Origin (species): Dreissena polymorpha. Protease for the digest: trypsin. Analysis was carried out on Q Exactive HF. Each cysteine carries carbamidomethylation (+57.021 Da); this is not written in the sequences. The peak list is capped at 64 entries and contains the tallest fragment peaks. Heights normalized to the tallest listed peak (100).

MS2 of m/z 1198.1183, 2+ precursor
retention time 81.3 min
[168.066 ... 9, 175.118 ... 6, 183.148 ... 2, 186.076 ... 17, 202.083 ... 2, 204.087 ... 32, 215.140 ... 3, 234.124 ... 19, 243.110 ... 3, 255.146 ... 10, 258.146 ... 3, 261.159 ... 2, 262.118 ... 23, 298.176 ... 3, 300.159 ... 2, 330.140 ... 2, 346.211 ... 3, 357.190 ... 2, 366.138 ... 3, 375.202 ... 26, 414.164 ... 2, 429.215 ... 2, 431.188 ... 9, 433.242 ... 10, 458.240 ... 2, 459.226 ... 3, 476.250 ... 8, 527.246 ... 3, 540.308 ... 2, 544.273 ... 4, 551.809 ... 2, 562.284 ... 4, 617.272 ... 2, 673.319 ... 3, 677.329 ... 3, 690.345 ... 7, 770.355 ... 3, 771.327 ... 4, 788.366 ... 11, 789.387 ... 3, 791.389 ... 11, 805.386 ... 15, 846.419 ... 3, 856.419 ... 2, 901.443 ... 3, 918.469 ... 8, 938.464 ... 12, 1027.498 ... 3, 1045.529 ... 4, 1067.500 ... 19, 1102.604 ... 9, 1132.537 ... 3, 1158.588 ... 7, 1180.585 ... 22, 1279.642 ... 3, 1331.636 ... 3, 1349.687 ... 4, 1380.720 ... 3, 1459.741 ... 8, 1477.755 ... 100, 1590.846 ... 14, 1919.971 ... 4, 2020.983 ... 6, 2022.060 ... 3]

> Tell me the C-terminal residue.
It is lysine (K).

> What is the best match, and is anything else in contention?
NFITSNQLPTVIEFTQESAQK
Estimated probability: 90%

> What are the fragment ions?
{"202.083": "internal-SN", "215.140": "internal-IT", "234.124": "a2+", "243.110": "internal-NQ", "258.146": "y2-NH3+", "261.159": "internal-FI", "262.118": "b2+", "298.176": "internal-PTV", "330.140": "internal-SNQ", "346.211": "y3+", "357.190": "b3-H2O+", "375.202": "b3+", "431.188": "internal-TSNQ", "433.242": "y4+", "458.240": "b4-H2O+", "459.226": "b4-NH3+", "476.250": "b4+", "544.273": "y5-H2O+", "562.284": "y5+", "673.319": "y6-NH3+", "677.329": "b6+", "690.345": "y6+", "788.366": "b7-NH3+", "791.389": "y7+", "805.386": "b7+", "901.443": "b8-NH3+", "918.469": "b8+", "938.464": "y8+", "1067.500": "y9+", "1180.585": "y10+", "1279.642": "y11+", "1380.720": "y12+", "1459.741": "y13-H2O+", "1477.755": "y13+", "1590.846": "y14+", "1919.971": "y17+"}

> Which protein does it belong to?
Protein disulfide-isomerase (DPMN_032325, A0A9D4M3R1), residues 224 to 244.

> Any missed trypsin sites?
No missed cleavages.